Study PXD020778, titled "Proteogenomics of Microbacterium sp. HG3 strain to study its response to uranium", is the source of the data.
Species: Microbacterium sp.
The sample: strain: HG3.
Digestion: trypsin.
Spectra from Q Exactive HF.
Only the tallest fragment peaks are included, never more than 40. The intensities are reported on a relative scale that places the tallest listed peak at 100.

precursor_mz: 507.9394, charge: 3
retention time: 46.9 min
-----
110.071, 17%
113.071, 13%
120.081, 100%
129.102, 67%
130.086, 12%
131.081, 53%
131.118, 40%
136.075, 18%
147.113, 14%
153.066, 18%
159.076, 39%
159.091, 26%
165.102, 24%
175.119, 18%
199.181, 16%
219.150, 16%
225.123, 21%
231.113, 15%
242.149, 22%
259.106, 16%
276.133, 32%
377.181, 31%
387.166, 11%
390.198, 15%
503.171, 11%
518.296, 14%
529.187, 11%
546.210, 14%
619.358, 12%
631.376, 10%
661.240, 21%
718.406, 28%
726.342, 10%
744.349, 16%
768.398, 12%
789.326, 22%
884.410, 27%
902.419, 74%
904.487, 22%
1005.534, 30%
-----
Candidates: {"IQFQTWSLKNEK": "99%"}
Mods: none
Calculated monoisotopic mass: 1520.7987 Da
Error: -1.5 ppm
Share of listed intensity explained: 42%
Backbone bonds with an ion: 8 of 11
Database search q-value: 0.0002
Observed mass: 1520.796 Da
Order taken from the database: I1-Q2, F3-Q4, N10-E11
Ion assignments:
-----
110.071, 17% unassigned
113.071, 13% unassigned
120.081, 100% imm F
129.102, 67% y1-H2O+
130.086, 12% y1-NH3+
131.081, 53% unassigned
131.118, 40% unassigned
136.075, 18% unassigned
147.113, 14% y1+
153.066, 18% unassigned
159.076, 39% unassigned
159.091, 26% imm W
165.102, 24% unassigned
175.119, 18% unassigned
199.181, 16% unassigned
219.150, 16% unassigned
225.123, 21% b2-NH3+
231.113, 15% unassigned
242.149, 22% b2+
259.106, 16% unassigned
276.133, 32% unassigned
377.181, 31% internal FQT
387.166, 11% unassigned
390.198, 15% y3+
503.171, 11% unassigned
518.296, 14% y4+
529.187, 11% unassigned
546.210, 14% unassigned
619.358, 12% unassigned
631.376, 10% y5+
661.240, 21% unassigned
718.406, 28% y6+
726.342, 10% unassigned
744.349, 16% unassigned
768.398, 12% unassigned
789.326, 22% unassigned
884.410, 27% unassigned
902.419, 74% unassigned
904.487, 22% y7+
1005.534, 30% y8+
-----